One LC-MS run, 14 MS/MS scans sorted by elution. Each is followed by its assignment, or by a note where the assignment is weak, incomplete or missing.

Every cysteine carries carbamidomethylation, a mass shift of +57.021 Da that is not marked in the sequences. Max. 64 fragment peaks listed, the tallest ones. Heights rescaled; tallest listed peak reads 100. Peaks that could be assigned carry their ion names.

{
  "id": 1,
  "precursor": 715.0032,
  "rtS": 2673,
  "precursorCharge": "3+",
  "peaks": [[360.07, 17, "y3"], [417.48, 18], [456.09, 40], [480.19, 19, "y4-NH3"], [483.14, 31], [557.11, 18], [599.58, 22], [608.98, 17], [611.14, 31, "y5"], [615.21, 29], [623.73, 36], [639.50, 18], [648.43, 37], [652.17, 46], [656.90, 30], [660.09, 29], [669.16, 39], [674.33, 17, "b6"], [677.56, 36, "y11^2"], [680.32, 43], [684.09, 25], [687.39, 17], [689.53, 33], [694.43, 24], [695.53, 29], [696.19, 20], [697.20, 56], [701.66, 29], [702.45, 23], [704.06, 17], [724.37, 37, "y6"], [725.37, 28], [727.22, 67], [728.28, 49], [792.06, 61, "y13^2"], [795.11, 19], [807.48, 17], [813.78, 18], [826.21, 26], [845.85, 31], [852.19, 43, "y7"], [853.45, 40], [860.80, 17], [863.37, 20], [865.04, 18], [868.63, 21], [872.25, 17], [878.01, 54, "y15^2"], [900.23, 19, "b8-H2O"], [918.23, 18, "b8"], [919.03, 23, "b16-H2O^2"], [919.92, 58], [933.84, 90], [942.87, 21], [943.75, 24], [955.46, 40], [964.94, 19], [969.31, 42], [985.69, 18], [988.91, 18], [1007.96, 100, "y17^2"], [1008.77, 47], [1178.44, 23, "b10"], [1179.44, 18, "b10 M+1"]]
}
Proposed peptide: KMEGDLN[Deamidated]EMEIQLNHANR
Estimated confidence: 95%
Also possible: nothing close

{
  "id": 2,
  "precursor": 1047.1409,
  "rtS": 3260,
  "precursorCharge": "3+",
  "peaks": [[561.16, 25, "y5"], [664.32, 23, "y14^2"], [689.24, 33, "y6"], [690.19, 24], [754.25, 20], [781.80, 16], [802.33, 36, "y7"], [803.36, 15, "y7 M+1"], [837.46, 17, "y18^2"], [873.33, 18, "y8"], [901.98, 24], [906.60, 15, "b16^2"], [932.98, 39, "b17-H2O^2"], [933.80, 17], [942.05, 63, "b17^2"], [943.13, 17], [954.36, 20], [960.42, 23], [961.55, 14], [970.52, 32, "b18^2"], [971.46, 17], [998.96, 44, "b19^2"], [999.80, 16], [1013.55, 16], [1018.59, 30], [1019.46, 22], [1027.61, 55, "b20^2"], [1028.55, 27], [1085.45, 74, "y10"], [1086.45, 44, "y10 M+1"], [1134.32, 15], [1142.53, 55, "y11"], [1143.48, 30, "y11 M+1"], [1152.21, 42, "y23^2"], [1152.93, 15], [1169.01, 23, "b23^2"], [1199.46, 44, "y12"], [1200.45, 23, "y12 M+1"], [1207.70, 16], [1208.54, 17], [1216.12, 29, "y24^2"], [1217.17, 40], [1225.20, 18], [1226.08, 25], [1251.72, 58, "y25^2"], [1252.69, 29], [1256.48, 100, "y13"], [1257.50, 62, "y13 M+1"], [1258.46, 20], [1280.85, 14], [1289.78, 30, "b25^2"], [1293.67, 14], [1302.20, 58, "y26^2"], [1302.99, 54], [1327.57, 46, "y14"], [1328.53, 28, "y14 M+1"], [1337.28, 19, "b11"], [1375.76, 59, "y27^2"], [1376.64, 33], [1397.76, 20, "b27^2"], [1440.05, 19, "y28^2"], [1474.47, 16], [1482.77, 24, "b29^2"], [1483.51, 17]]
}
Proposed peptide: MEQFTAQNEEEKTGGMAGGGPDALQTDGLR with an M+1 precursor
Estimated confidence: 90%
Also possible: nothing close

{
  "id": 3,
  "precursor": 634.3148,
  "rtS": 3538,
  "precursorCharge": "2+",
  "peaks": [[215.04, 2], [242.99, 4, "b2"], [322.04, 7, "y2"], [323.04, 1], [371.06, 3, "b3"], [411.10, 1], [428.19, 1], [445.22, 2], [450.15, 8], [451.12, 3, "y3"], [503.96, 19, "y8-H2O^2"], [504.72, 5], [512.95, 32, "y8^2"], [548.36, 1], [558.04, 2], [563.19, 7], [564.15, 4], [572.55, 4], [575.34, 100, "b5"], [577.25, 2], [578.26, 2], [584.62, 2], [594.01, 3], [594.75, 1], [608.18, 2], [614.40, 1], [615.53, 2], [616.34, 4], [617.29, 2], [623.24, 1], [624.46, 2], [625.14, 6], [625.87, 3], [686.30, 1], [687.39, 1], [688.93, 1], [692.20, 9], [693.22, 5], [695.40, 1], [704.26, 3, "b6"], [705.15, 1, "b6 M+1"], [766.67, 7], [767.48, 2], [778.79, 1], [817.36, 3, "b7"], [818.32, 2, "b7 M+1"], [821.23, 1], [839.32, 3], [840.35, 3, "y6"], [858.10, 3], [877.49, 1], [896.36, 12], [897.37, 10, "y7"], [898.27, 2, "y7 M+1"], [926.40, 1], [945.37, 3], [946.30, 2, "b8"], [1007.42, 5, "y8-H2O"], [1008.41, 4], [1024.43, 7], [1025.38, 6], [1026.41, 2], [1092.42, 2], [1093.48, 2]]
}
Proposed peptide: LEQGFELQ[Deamidated]FR
Estimated confidence: 60%
Also possible: LEQGFELQFR with an M+1 precursor 25%; something unlisted 15%
The 1 Da shift has two readings: isotope or deamidation.

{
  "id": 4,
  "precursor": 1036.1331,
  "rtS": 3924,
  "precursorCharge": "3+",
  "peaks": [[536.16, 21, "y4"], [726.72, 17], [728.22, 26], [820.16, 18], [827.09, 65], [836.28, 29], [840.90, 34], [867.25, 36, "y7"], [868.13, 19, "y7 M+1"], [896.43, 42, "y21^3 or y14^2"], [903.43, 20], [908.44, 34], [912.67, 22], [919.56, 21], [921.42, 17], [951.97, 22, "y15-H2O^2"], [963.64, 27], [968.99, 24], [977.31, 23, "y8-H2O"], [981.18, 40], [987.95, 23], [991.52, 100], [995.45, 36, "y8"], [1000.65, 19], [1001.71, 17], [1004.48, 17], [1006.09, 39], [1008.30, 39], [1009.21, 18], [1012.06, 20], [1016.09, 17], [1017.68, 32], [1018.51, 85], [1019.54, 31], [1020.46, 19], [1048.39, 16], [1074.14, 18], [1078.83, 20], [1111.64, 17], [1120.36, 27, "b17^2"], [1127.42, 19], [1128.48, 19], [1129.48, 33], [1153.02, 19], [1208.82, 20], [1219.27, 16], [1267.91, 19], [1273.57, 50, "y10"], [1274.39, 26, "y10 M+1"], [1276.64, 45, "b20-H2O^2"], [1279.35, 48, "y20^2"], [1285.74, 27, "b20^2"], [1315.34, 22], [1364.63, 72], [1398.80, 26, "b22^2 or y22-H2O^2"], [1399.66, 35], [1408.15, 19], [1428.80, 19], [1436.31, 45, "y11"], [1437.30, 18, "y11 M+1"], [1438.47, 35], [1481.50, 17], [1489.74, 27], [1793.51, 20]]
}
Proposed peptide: KYQEDFENMKDQIYFMQTETPEYK with an M+1 precursor
Estimated confidence: 45%
Also possible: KYQEDFENMKDQ[Deamidated]IYFMQTETPEYK 10%; KYQEDFEN[Deamidated]MKDQIYFMQTETPEYK 10%; KYQ[Deamidated]EDFENMKDQIYFMQTETPEYK 5%; something unlisted 30%

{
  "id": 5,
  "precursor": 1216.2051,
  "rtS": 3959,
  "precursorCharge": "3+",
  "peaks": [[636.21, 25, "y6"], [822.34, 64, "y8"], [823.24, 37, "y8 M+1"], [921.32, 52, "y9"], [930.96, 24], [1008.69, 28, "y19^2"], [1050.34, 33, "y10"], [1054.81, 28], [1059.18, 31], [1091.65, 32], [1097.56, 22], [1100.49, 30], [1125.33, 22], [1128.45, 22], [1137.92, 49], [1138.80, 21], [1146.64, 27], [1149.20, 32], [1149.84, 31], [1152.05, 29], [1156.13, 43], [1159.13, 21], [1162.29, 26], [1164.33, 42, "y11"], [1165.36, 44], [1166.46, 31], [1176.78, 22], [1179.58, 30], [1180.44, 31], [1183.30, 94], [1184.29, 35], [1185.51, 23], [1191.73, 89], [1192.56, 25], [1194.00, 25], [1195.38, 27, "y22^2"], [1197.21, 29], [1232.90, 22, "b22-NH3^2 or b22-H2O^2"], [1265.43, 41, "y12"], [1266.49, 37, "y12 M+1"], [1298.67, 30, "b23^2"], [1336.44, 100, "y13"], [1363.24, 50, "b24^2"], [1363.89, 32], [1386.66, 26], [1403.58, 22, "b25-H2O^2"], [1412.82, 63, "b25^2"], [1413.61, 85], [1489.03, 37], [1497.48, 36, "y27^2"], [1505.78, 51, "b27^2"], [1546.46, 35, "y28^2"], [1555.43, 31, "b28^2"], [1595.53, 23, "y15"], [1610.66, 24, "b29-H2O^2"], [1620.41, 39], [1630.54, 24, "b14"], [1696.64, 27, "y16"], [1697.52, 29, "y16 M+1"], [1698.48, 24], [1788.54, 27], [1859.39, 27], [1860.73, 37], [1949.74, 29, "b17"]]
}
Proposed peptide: THTLTVMTDEQEDEGVYTCVATNEVGEVESSSK with an M+1 precursor
Estimated confidence: 85%
Also possible: something unlisted 15%

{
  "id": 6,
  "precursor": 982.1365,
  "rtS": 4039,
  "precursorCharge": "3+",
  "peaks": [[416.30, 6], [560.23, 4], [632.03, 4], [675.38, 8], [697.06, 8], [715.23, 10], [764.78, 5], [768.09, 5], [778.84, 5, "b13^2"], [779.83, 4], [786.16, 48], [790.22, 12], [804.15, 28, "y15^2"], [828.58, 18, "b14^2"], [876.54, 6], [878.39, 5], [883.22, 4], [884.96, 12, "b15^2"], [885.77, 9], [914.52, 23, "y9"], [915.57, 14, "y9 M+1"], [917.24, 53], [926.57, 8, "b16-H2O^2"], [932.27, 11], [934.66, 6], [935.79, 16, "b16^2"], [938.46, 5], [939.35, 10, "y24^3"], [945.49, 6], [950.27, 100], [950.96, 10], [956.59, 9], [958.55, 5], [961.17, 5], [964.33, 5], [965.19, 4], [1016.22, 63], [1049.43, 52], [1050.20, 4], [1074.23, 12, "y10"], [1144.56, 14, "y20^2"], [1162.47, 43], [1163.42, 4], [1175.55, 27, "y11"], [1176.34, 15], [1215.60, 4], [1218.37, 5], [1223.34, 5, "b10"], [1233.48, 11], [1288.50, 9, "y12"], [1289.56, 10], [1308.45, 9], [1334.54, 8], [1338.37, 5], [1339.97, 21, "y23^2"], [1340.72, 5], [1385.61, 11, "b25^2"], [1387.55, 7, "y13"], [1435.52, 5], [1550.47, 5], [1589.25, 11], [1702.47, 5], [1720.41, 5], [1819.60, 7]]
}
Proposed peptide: AGHPFM[Oxidation]WN[Deamidated]QHLGYVLTCPSNLGTGLR with an M+1 precursor
Estimated confidence: 60%
Also possible: AGHPFM[Oxidation]WN[Deamidated]Q[Deamidated]HLGYVLTCPSNLGTGLR 10%; AGHPFM[Oxidation]WNQ[Deamidated]HLGYVLTCPSNLGTGLR with an M+1 precursor 5%; AGHPFM[Oxidation]WN[Deamidated]QHLGYVLTCPSN[Deamidated]LGTGLR 5%; something unlisted 20%

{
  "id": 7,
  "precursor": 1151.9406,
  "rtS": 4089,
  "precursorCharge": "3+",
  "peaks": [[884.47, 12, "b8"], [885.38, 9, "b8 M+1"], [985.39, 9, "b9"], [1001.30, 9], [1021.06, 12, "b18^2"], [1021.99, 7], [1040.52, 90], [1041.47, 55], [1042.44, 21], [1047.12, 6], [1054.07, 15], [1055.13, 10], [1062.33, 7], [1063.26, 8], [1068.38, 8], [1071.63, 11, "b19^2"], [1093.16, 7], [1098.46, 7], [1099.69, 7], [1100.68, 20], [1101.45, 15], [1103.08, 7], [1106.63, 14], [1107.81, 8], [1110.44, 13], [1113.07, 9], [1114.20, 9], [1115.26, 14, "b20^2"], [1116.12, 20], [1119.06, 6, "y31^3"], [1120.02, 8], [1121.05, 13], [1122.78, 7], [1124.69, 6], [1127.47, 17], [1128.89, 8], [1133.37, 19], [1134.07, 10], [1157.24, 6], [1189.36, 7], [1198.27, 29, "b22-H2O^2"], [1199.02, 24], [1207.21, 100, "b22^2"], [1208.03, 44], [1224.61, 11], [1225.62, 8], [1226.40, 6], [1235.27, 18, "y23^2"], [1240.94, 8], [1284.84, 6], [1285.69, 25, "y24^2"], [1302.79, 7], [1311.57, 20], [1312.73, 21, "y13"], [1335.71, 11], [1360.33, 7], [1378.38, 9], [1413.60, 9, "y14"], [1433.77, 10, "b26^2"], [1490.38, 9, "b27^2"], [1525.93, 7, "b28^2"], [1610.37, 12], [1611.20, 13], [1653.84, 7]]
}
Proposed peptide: VLKEVESVTPEHCIFASNTSALPIN[Deamidated]QIAAVSK
Estimated confidence: 40%
Also possible: VLKEVESVTPEHCIFASNTSALPINQ[Deamidated]IAAVSK 30%; VLKEVESVTPEHCIFASNTSALPINQIAAVSK with an M+1 precursor 5%; something unlisted 25%

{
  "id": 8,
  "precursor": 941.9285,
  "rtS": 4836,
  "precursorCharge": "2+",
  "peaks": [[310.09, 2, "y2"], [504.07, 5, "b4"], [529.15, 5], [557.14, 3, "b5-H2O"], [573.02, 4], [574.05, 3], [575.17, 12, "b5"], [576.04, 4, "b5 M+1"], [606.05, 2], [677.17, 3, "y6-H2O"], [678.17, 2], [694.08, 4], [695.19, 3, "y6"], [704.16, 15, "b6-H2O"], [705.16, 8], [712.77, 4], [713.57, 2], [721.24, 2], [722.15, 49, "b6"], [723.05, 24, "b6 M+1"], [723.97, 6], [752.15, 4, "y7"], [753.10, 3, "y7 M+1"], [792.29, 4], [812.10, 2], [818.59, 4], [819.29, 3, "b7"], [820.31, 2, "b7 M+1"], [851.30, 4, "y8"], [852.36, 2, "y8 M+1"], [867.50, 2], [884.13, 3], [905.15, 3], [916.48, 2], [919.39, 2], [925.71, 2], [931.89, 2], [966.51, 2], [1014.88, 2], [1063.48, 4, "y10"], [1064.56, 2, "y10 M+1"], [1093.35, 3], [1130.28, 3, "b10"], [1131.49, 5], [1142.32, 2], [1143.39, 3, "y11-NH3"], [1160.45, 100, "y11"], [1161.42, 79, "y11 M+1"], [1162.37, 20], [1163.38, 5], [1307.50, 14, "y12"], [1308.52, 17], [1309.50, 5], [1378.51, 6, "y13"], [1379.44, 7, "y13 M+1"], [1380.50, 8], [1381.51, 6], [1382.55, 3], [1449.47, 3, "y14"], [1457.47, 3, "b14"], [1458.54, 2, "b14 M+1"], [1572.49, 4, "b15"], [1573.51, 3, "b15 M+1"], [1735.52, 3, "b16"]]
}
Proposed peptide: N[Deamidated]MWAAFPPDVGGNVDYK with an M+1 precursor
Estimated confidence: 90%
Also possible: nothing close

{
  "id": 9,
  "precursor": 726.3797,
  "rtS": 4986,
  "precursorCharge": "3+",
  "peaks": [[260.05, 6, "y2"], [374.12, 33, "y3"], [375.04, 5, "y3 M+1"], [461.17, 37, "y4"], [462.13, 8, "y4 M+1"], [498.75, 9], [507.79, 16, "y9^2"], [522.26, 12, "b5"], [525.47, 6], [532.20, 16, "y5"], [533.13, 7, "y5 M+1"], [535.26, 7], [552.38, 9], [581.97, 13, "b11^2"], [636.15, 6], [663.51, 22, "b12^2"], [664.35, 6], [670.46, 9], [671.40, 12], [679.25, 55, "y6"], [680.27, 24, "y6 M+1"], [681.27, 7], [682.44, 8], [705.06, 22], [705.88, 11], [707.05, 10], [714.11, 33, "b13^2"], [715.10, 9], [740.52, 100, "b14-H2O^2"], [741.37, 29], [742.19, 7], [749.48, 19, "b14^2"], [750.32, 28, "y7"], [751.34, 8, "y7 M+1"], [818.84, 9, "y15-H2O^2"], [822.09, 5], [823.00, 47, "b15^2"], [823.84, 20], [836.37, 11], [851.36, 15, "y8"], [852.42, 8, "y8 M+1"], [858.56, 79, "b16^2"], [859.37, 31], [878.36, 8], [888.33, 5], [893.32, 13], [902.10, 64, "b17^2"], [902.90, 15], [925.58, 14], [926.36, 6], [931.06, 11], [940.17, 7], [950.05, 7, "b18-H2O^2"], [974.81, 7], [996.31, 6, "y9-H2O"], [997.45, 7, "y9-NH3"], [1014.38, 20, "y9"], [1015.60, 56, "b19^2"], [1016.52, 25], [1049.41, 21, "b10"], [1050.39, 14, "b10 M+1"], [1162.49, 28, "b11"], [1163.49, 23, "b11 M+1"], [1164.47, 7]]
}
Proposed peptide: IPVVLPEDEGIYTAFASNIK with an M+1 precursor
Estimated confidence: 85%
Also possible: something unlisted 15%

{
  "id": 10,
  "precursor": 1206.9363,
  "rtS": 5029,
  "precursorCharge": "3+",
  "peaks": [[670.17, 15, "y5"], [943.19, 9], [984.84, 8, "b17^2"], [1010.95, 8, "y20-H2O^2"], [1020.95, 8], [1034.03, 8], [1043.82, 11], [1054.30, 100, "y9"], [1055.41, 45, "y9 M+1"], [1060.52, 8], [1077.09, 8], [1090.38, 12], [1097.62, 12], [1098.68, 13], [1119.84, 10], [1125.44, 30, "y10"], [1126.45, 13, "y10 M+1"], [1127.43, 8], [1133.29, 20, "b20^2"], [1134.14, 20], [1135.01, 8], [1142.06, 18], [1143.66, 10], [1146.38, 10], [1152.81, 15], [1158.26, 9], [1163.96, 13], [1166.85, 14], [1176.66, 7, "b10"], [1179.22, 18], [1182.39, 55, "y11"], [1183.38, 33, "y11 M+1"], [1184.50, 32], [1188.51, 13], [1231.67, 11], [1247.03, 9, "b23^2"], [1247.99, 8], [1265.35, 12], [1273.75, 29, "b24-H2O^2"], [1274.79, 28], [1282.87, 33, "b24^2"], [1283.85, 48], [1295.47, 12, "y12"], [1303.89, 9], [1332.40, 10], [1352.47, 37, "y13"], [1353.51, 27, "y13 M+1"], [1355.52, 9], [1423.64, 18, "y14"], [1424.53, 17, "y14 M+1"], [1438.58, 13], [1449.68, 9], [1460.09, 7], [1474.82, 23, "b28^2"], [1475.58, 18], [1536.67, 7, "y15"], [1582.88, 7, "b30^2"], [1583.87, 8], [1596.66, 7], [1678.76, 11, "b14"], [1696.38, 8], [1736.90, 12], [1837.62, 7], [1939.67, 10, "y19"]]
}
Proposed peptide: ISNLKENTLYQFQVSAMNIAGLGAPSTVSECFK with an M+1 precursor
Estimated confidence: 45%
Also possible: ISNLKENTLYQFQ[Deamidated]VSAMNIAGLGAPSTVSECFK 15%; ISNLKENTLYQFQVSAMN[Deamidated]IAGLGAPSTVSECFK 15%; ISNLKENTLYQ[Deamidated]FQVSAMNIAGLGAPSTVSECFK 5%; something unlisted 20%

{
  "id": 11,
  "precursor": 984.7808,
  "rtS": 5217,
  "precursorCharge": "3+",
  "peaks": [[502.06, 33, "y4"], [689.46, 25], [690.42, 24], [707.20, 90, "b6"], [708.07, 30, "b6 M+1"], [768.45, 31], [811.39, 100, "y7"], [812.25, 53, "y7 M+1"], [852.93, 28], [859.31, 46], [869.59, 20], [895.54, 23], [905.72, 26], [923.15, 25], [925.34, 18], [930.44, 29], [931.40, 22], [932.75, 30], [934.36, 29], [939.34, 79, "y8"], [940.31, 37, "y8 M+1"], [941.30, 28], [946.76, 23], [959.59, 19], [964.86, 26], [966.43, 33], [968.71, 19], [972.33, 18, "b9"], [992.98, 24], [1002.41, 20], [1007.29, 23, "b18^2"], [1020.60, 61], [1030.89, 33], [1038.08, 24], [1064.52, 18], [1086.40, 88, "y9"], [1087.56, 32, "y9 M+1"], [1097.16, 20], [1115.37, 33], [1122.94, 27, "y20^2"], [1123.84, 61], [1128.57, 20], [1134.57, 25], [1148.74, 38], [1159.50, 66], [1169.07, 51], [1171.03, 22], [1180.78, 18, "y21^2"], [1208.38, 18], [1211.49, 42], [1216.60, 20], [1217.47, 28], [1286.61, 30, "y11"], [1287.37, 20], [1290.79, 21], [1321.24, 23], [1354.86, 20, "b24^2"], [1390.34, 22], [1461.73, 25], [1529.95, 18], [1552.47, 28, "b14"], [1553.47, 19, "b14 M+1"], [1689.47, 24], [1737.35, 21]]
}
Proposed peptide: CCAEAN[Deamidated]PPACYGTVLAEFQPLVEEPK with an M+1 precursor
Estimated confidence: 85%
Also possible: something unlisted 15%

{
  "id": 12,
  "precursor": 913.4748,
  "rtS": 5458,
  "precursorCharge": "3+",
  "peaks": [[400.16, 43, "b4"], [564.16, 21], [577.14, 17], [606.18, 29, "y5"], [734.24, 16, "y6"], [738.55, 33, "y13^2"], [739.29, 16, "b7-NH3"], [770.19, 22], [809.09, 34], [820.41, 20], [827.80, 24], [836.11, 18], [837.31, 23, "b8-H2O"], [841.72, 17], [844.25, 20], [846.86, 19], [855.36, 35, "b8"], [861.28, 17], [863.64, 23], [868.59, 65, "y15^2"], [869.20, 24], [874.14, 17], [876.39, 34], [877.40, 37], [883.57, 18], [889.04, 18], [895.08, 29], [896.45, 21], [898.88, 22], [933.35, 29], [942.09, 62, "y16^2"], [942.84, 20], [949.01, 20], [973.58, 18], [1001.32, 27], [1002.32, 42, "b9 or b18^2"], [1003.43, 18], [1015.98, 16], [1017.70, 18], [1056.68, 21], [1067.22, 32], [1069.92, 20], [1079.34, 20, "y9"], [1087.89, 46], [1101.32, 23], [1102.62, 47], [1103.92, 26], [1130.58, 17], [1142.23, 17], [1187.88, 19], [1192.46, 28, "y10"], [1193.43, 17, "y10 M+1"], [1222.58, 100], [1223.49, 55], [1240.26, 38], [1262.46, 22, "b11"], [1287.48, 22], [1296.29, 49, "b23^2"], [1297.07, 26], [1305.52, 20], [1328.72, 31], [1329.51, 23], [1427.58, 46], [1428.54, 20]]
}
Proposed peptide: GQLTIDQVFPYPSVLSEEQAQFLK with an M+1 precursor
Estimated confidence: 90%
Also possible: nothing close

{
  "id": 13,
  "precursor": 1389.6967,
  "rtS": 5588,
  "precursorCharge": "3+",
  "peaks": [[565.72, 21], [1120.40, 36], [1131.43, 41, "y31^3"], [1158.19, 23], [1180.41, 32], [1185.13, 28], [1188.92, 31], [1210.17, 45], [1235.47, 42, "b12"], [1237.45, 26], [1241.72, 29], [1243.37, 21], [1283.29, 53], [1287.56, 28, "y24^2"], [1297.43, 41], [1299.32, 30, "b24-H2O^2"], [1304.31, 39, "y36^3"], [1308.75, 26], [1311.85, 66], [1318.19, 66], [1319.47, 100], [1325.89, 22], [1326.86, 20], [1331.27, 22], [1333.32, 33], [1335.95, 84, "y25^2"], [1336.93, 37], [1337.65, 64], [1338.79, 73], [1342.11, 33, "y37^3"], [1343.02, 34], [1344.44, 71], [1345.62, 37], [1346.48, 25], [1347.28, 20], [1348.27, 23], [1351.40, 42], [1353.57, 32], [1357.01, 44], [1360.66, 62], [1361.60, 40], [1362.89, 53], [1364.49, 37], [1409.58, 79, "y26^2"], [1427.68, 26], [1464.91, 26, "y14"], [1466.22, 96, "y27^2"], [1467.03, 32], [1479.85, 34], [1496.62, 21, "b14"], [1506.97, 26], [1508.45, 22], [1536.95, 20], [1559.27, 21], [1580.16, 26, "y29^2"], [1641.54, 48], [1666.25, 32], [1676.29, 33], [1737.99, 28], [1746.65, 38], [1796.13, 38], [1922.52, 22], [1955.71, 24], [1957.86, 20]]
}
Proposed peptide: AALPSHVVTMLDNFPTNLHPMSQLSAAITALNSESNFAR with an M+1 precursor
Estimated confidence: 15%
Also possible: AALPSHVVTMLDNFPTN[Deamidated]LHPMSQLSAAITALNSESNFAR 10%; AALPSHVVTMLDNFPTNLHPMSQ[Deamidated]LSAAITALNSESNFAR 10%; AALPSHVVTMLDNFPTNLHPMSQLSAAITALN[Deamidated]SESNFAR 5%; something unlisted 60%

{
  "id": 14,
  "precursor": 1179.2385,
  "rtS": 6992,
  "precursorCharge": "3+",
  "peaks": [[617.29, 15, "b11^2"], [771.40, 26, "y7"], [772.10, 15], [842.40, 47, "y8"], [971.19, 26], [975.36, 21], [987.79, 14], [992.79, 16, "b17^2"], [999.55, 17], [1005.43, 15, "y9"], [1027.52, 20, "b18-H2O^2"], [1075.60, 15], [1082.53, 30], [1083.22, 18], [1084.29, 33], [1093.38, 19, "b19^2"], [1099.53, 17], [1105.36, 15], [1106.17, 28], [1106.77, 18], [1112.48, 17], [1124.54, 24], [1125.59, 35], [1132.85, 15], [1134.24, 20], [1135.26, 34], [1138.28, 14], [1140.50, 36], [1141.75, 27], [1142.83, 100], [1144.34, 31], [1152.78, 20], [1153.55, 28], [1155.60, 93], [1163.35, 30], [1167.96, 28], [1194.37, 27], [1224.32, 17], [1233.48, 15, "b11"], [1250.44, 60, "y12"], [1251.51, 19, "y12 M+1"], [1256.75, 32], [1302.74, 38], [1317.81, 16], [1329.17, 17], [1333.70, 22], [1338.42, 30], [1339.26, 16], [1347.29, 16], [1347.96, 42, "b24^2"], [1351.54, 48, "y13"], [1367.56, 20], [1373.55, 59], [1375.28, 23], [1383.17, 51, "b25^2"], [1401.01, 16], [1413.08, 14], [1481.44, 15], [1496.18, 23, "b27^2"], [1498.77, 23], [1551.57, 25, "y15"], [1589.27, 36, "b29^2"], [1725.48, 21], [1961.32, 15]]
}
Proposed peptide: MFIIDKVDGDVCSLN[Deamidated]EFSITGSTYAPEGEVLK
Estimated confidence: 40%
Also possible: MFIIDKVDGDVCSLNEFSITGSTYAPEGEVLK with an M+1 precursor 40%; something unlisted 20%
The 1 Da shift has two readings: isotope or deamidation.

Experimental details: Protease used: trypsin. Frag. method: CID. MS2 resolution: low (0.5 m/z tolerance).